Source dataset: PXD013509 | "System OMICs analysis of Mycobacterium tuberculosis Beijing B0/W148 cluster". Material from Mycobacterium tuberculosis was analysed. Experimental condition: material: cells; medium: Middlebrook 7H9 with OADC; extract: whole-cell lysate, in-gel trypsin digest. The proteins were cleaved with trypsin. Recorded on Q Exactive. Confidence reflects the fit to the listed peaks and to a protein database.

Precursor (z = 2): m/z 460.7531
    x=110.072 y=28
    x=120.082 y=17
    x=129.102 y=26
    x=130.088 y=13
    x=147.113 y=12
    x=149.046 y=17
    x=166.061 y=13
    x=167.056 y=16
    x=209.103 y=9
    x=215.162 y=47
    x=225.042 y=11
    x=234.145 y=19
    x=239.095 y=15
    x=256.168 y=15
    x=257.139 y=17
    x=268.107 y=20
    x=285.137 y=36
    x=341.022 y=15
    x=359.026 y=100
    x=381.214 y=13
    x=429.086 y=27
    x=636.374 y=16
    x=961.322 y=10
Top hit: FHAALFSK
Certainty: 99%
Calculated mass: 919.4916 Da
Mass error: +0.1 ppm
Explained intensity: 41%
Residues whose order the peaks leave open: F1-H2, A3-L5
Annotation:
b2	285.137
imm. H	110.072
y1-H2O	129.102
y2	234.145
imm. F	120.082
a2	257.139
y6	636.374
internal AAL	256.168
y3	381.214
y1-NH3	130.088
y1	147.113